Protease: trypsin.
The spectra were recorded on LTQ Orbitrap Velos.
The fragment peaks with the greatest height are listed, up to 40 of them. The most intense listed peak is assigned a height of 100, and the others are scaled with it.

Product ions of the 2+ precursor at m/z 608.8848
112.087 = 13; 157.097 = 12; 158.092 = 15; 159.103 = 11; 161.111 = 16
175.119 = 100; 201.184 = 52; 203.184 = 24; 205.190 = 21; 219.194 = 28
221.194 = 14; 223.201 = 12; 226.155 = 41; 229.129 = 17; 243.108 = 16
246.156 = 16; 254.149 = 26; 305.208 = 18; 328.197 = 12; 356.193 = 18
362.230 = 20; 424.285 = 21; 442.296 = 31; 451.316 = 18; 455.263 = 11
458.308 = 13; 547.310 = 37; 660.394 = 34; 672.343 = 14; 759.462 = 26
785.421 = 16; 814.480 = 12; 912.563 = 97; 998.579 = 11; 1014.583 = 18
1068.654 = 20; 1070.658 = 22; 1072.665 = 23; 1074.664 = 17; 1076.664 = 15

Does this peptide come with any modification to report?
Yes. On the peptide: an iTRAQ 8-plex tag on the N-terminus.

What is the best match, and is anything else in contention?
1) (itraq8)-GANLVLVAR | confident

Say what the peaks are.
112.087  imm(R-NH3)
158.092  y(1)-NH3
175.119  y(1)
229.129  y(2)-NH3
246.156  y(2)
305.208  tag ion
328.197  y(3)-NH3
362.230  b(1)
458.308  y(4)
547.310  b(3)
660.394  b(4)
759.462  b(5)

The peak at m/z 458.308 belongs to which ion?
The ion at m/z 458.308 is y(4), corresponding to the last 4 residues (LVAR), charge 1+.

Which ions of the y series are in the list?
y1, y2 and y4.